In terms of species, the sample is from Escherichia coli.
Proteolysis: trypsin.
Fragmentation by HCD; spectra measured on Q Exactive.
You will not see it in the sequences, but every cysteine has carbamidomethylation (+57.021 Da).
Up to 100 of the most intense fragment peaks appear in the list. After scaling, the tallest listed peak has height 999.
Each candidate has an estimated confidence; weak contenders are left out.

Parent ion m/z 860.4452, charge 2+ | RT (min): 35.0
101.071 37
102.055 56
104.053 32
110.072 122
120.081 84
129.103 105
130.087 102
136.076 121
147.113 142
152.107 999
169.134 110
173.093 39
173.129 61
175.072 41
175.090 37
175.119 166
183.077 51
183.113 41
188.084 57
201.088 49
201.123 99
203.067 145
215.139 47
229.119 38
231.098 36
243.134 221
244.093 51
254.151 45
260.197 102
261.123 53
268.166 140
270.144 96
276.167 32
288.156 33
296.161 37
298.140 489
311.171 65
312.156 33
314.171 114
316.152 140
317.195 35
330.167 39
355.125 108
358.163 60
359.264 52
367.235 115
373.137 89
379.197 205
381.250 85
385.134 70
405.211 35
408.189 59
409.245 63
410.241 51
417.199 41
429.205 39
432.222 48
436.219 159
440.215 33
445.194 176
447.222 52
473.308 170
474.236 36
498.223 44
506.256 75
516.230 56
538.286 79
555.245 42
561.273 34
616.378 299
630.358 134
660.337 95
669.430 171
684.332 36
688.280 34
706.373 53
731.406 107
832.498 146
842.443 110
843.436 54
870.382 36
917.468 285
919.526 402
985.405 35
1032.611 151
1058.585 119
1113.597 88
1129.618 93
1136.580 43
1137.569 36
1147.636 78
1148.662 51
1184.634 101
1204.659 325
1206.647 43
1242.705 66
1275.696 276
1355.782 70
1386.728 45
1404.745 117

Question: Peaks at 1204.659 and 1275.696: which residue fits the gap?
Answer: Difference 71.037, in line with alanine (A) (residue mass 71.037).

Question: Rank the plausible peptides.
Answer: DSIEAGDISYK(+68.03)NVLK (confidence 99%)

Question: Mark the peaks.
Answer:
- 298.140: b3-H2O
- 919.526: y7
- 1204.659: y10
- 1275.696: y11
- 445.194: b4
- 669.430: y5
- 473.308: y4
- 1032.611: y8
- 832.498: y6
- 203.067: b2
- 147.113: y1
- 316.152: b3
- 136.076: Y immonium
- 1404.745: y12
- 314.171: int. IEA
- 129.103: y1-H2O
- 130.087: y1-NH3
- 260.197: y2
- 1129.618: y9-H2O
- 373.137: int. EAGD
- 1147.636: y9
- 516.230: b5
- 102.055: E immonium
- 359.264: y3
- 447.222: int. SYK(+68.03)
- 244.093: int. AGD
- 410.241: int. K(+68.03)NV
- 1386.728: y12-H2O
- 498.223: b5-H2O
- 555.245: b6-H2O
- 175.072: a2
- 417.199: a4
- 330.167: int. SIE
- 296.161: int. IEA-H2O
- 474.236: int. YK(+68.03)N
- 870.382: b9-H2O
- 688.280: b7
- 312.156: int. SIE-H2O
- 288.156: a3

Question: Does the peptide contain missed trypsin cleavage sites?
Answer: Zero.

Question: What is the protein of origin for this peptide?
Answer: Protein UshA (ushA, P07024), residues 411 to 425.

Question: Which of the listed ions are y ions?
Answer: y1, y2, y3, y4, y5, y6, y7, y8, y9, y10, y11 and y12.

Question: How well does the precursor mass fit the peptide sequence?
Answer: The calculated m/z is 860.4436, so the error is +1.8 ppm.